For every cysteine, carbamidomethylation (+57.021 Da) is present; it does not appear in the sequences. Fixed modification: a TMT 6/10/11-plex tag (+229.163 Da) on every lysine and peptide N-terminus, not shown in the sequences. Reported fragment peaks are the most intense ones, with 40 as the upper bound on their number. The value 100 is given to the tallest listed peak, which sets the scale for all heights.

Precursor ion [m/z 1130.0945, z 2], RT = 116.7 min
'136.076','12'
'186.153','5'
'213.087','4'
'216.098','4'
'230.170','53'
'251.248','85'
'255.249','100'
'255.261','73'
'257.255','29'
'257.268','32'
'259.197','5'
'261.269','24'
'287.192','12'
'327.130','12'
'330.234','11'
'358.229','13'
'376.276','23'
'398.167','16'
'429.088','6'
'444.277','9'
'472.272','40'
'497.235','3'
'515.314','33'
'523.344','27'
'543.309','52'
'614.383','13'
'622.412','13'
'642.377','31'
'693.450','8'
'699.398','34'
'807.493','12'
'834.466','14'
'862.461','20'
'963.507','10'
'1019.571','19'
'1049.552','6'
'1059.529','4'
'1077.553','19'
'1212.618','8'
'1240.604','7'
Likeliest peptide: GANAVGYTNYPDNAVFK (99%)
Theoretical neutral mass: 2258.1737 Da
Mass error: +0.3 ppm
Matched intensity: 60%
Bonds covered: 15 of 16
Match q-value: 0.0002
Precursor neutral mass: 2258.174 Da
Matched peaks:
'136.076','12' imm. Y
'186.153','5' unknown
'213.087','4' internal PD
'216.098','4' internal TN
'230.170','53' intact tag
'251.248','85' unknown
'255.249','100' unknown
'255.261','73' unknown
'257.255','29' unknown
'257.268','32' unknown
'259.197','5' a1
'261.269','24' unknown
'287.192','12' b1
'327.130','12' internal PDN
'330.234','11' a2
'358.229','13' b2
'376.276','23' y1
'398.167','16' internal PDNA
'429.088','6' unknown
'444.277','9' a3
'472.272','40' b3
'497.235','3' internal PDNAV
'515.314','33' a4
'523.344','27' y2
'543.309','52' b4
'614.383','13' a5
'622.412','13' y3
'642.377','31' b5
'693.450','8' y4
'699.398','34' b6
'807.493','12' y5
'834.466','14' a7
'862.461','20' b7
'963.507','10' b8
'1019.571','19' y7
'1049.552','6' a9
'1059.529','4' unknown
'1077.553','19' b9
'1212.618','8' a10
'1240.604','7' b10

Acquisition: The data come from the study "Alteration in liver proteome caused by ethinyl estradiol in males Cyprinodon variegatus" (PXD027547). The sample was prepared from Cyprinodon variegatus. Sample details: run type: fraction series; material: liver; sex: male; TMT mix: 5 ethinyl estradiol 100 ng/L pools and 5 solvent control (DMSO) pools; time: 7 days exposure. The enzyme used for digestion was trypsin. Instrument = LTQ Orbitrap Elite.